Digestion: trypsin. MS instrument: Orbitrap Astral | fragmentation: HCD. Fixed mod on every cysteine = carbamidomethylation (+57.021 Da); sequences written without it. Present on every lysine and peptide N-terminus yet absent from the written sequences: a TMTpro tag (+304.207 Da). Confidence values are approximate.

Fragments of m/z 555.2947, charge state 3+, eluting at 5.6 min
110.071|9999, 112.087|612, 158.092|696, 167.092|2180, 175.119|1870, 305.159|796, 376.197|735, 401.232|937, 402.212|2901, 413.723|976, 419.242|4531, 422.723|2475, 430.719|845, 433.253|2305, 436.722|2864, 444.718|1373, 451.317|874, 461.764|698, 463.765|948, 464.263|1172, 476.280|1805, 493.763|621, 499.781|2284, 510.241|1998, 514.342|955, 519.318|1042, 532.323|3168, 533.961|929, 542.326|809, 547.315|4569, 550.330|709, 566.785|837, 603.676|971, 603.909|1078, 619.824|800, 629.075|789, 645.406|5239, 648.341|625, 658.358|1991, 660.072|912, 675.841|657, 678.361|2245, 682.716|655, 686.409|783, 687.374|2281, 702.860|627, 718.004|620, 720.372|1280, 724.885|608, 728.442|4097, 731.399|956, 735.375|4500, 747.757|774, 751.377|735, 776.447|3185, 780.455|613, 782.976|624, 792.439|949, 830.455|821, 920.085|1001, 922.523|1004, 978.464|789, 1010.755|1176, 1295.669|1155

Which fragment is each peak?
110.071 -> immonium H, 645.406 -> y5, 547.315 -> b4, 419.242 -> y3, 735.375 -> b6, 728.442 -> y6-CH4SO, 532.323 -> y4, 402.212 -> y3-NH3, 436.722 -> b7²⁺, 678.361 -> b5, 510.241 -> b8²⁺, 175.119 -> y1, 476.280 -> b3, 519.318 -> a4, 922.523 -> y8-CH4SO, 792.439 -> y6, 401.232 -> y3-H2O, 533.961 -> precursor-CH4SO³⁺, 566.785 -> b9²⁺, 305.159 -> y2-NH3, 461.764 -> y8-CH4SO²⁺, 158.092 -> y1-NH3, 493.763 -> y8²⁺, 112.087 -> immonium R-NH3

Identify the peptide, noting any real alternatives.
1. GGGAMGHM[Oxidation]LLPFR - very high, 98%

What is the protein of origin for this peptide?
Epimerase family protein SDR39U1 (SDR39U1, Q9NRG7), residues 164 to 176.

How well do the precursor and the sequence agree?
Theory gives m/z 555.2959; the error is then -2.2 ppm.